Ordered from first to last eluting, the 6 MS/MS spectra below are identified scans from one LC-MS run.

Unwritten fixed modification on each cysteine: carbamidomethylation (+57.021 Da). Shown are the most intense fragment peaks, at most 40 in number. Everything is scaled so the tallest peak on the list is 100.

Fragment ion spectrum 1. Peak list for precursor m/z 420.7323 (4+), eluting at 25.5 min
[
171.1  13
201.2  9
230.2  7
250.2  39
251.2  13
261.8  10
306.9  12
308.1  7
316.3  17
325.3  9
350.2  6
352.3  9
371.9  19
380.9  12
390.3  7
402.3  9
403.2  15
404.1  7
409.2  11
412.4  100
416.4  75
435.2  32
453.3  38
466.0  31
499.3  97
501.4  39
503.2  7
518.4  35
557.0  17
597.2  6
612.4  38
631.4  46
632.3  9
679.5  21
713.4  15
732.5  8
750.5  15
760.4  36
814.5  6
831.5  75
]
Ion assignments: 518.4 y4 | 631.4 y5 +L | 316.3 y5(2+) | 760.4 y6 +E | 380.9 y6(2+) | 831.5 y7 +A | 466.0 y8(2+) +V | 501.4 y9(2+) +A | 352.3 b3 +LHT | 453.3 b4 +T | 679.5 b6 +PE | 750.5 b7 +A | 814.5 y7-17 | 557.0 y10-18(2+) | 435.2 b4-18 | 732.5 b7-18 | 632.3 y5 iso1
Suggested sequence: LHTTPEAVAELNTRK - near certain
Modified residues: none; Elemental formula: C72H122N22O24; Mass error: -0.1 ppm; Cleavages seen: 8 of 14; Order not shown by the fragments: L1-T3, P5-E6, N12-K15

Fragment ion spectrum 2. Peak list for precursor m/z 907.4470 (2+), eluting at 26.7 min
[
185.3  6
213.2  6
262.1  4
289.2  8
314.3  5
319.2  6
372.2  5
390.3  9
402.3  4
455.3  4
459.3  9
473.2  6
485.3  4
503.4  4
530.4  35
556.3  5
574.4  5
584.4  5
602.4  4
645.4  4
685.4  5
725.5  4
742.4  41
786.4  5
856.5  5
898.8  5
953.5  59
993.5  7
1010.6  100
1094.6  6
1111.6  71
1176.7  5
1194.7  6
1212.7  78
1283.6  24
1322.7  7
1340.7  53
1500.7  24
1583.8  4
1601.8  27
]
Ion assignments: 289.2 y2 +NR | 402.3 y3 +L | 459.3 y4 +G | 530.4 y5 +A | 645.4 y6 +D | 742.4 y7 +P | 856.5 y8 +N | 953.5 y9 +P | 1010.6 y10 +G | 1111.6 y11 +T | 556.3 y11(2+) | 1212.7 y12 +T | 1283.6 y13 +A | 1340.7 y14 +G | 1500.7 y15 +C | 1601.8 y16 +T | 213.2 b2 +LV | 314.3 b3 +T | 602.4 b6 +CGA | 725.5 y7-17 | 993.5 y10-17 | 1094.6 y11-17 | 1194.7 y12-18 | 1322.7 y14-18 | 1583.8 y16-18 | 584.4 b6-18 | 685.4 b7-18 | 786.4 b8-18 | 185.3 a2 | 503.4 a5 | 574.4 a6
Suggested sequence: LVTCGATTGPNPDAGLNR - near certain
Modified residues: only the fixed ones; Elemental formula: C74H124N24O27S; Mass error: +0.3 ppm; Cleavages seen: 15 of 17; Order not shown by the fragments: L1-V2, N17-R18

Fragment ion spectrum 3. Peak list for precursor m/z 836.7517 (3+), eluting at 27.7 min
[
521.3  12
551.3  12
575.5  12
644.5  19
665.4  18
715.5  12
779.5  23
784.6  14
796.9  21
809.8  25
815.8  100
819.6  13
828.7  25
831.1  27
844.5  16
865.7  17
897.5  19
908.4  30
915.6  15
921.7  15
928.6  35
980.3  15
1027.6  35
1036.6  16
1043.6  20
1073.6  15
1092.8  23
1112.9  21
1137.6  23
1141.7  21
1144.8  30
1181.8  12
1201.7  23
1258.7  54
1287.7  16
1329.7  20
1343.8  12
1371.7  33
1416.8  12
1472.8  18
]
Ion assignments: 551.3 y5 | 779.5 y7 +LD | 908.4 y8 +E | 1036.6 y9 +K | 1137.6 y10 +T | 1144.8 y21(2+) | 928.6 b9 | 1027.6 b10 +V | 1141.7 b11 +N | 1371.7 b13 +TE | 1472.8 b14 +T | 865.7 b16(2+) +KE | 1181.8 b22(2+) | 831.1 p-18(3+)
Suggested sequence: GYGGVRPQIVNTETKELDM(ox)GEAK - near certain
Modified residues: oxidation on M19; Elemental formula: C106H174N30O38S; Mass error: +0.3 ppm; Cleavages seen: 10 of 22; Order not shown by the fragments: G1-Y2, G3-I9, T12-E13, L17-D18, M19-A22

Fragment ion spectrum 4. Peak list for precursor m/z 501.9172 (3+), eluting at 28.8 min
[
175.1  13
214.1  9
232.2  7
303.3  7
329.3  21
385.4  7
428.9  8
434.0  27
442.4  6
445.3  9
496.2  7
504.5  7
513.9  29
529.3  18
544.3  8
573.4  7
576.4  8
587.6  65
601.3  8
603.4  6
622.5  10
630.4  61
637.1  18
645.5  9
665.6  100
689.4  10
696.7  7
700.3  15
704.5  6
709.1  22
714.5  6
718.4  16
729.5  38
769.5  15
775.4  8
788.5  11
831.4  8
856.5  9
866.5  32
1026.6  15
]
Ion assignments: 329.3 y3 +PGR | 442.4 y4 +L | 529.3 y5 +S | 630.4 y6 +T | 729.5 y7 +V | 866.5 y8 +H | 434.0 y8(2+) | 1026.6 y9 +C | 513.9 y9(2+) | 587.6 y10(2+) +F | 709.1 y13(2+) +SGV | 775.4 b7 | 856.5 b8-18 | 428.9 b8-18(2+) | 303.3 a4 | 175.1 y1 or b2 | 214.1 b3-18 or y2-18 | 637.1 y11(2+) or b12(2+) | 665.6 y12(2+) or b13(2+) | 496.2 p-18(3+)
Suggested sequence: SSGVFCHVTSLPGR - near certain
Modified residues: only the fixed ones; Elemental formula: C64H102N20O20S; Mass error: -0.2 ppm; Cleavages seen: 9 of 13; Order not shown by the fragments: S2-V4, P12-R14

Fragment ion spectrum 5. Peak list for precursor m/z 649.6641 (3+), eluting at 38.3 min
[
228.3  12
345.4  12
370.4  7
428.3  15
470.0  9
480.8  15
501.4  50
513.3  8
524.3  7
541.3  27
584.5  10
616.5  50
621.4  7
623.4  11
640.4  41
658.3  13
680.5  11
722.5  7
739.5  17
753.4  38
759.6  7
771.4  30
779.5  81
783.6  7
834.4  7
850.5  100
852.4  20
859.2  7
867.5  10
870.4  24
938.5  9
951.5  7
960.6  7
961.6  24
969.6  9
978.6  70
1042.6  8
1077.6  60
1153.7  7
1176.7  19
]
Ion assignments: 345.4 y3 +LGR | 501.4 y5 +GV | 616.5 y6 +D | 779.5 y7 +Y | 850.5 y8 +A | 978.6 y9 +Q | 1077.6 y10 +V | 1176.7 y11 +V | 859.2 y16(2+) | 658.3 b6 | 771.4 b7 +I | 870.4 b8 +V | 969.6 b9 +V | 960.6 y9-18 | 961.6 y9-17 | 480.8 y9-18(2+) | 640.4 b6-18 | 753.4 b7-18 | 852.4 b8-18 | 951.5 b9-18
Suggested sequence: ETPTDNIVVQAYDGVLGR - near certain
Modified residues: none; Elemental formula: C84H135N23O30; Mass error: -2.1 ppm; Cleavages seen: 10 of 17; Order not shown by the fragments: E1-T2, P3-N6, G14-V15, L16-R18

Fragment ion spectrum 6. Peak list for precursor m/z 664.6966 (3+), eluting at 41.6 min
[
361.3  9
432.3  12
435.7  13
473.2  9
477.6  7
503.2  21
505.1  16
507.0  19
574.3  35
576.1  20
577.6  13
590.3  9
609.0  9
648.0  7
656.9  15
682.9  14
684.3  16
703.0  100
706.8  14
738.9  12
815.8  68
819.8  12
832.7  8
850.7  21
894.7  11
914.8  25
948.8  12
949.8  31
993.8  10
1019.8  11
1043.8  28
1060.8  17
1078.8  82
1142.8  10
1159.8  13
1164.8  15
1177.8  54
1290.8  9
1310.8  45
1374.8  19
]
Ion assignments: 815.8 y8 | 914.8 y9 +V | 1043.8 y10 +E | 1142.8 y11 +V | 1310.8 y13 +PA | 850.7 b9 | 949.8 b10 +V | 1078.8 b11 +E | 1177.8 b12 +V | 1290.8 b13 +L | 832.7 b9-18 | 1060.8 b11-18 | 1159.8 b12-18
Suggested sequence: ALTGEPLPAVEVLEAAAGRQ - very likely
Modified residues: none; Elemental formula: C87H146N24O29; Mass error: -0.4 ppm; Cleavages seen: 6 of 19; Order not shown by the fragments: A1-L7, P8-A9, E14-Q20

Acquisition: The sample: run type: fraction series; organism: Candidatus Nanohaloarchaeum antarcticus with Halorubrum lacusprofundi (enrichment co-culture); material: cells (whole cell protein extract); extract: SDS-PAGE gel slice, in-gel trypsin digest; fraction: gel slice 52-95 kDa. Digestion: trypsin. MS/MS acquired on Orbitrap Fusion Lumos. Fragments were measured at unit resolution, so match them within 0.5 m/z.